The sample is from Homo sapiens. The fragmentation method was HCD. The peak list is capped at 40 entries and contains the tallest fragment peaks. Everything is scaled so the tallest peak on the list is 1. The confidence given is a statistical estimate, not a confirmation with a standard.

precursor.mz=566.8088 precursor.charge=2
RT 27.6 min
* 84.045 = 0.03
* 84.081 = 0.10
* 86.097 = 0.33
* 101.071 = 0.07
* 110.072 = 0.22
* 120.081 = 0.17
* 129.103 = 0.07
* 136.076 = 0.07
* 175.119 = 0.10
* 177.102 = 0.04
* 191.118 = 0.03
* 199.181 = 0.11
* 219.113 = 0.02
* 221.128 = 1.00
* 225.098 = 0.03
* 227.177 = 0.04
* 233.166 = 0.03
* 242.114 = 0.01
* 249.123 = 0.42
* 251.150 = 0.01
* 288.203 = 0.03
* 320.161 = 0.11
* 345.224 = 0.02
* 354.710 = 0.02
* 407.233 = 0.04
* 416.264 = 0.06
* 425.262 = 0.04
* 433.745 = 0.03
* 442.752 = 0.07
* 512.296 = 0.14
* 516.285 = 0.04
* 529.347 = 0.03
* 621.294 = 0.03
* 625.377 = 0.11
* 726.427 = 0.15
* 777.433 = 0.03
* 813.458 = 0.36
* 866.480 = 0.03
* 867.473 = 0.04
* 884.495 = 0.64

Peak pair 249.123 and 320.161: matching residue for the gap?
Spacing 71.038 -> alanine (A), residue mass 71.037.

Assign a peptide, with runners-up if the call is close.
TFASTLSHLR (99%)

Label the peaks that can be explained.
175.119 -> y1; 288.203 -> y2; 425.262 -> y3; 512.296 -> y4; 625.377 -> y5; 726.427 -> y6; 813.458 -> y7; 407.233 -> y7^2; 884.495 -> y8; 442.752 -> y8^2; 516.285 -> y9^2; 249.123 -> b2; 320.161 -> b3; 354.710 -> y6-18^2; 866.480 -> y8-18; 867.473 -> y8-17; 433.745 -> y8-18^2; 221.128 -> a2; 191.118 -> internal FA-28; 219.113 -> internal FA; 225.098 -> internal SH; 251.150 -> internal HL; 86.097 -> immonium L/I; 110.072 -> immonium H; 120.081 -> immonium F

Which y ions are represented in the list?
y1, y2, y3, y4, y5, y6, y7, y8 and y9.

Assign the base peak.
m/z 221.128 is identified as a2, representing the first 2 residues (TF), charge 1+, minus CO.

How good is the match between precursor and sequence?
The theoretical m/z is 566.8091, which gives an error of -0.5 ppm.